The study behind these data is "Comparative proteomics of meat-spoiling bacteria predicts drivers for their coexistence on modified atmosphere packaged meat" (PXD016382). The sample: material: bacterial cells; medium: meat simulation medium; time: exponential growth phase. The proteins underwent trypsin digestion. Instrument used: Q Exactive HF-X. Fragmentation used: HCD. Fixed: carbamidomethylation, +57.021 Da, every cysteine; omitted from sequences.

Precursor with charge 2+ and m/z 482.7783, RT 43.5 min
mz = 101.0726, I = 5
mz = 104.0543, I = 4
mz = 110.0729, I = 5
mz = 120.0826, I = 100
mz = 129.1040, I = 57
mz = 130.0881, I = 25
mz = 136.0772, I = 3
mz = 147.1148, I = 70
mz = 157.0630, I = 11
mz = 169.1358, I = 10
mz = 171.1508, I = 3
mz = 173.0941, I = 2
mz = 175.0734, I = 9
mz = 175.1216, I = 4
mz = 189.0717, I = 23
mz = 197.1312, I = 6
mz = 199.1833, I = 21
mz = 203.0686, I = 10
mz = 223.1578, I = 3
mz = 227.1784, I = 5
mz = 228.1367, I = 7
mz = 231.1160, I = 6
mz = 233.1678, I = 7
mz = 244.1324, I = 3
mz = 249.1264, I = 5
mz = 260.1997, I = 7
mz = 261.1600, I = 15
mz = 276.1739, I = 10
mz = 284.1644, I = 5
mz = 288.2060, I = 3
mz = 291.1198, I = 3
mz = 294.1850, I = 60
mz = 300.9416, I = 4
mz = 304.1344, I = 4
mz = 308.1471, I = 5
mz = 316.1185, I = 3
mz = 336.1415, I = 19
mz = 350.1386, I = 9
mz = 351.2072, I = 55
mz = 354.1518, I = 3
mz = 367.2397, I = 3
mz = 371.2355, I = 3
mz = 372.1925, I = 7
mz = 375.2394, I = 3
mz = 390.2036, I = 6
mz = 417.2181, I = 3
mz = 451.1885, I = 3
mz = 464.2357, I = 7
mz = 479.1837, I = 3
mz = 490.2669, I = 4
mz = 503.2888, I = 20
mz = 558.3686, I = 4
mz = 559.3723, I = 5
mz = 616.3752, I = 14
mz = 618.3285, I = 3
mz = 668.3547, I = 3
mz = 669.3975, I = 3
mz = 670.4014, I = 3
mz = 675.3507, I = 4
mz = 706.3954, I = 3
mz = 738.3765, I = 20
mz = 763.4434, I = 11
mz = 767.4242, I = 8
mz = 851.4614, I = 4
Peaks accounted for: {"y(1) +K": 147.1148, "y(2) +I": 260.1997, "y(6)": 738.3765, "y(7) +I": 851.4614, "b(2) +LI": 227.1784, "y(1)-H2O": 129.1040, "y(1)-NH3": 130.0881, "a(2)": 199.1833, "internal AED": 316.1185, "internal AEDY": 479.1837, "imm(Y)": 136.0772}
First choice: LIAEDYIK (strong, 95%)
Molecular formula: C45H73N9O14 | Calculated monoisotopic mass: 963.5277 Da | Matched intensity: 29% | Cleavages seen: 4 of 7 | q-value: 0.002 | Protein match: Quinol monooxygenase (RAK27_00880, A0AAW9JKY6)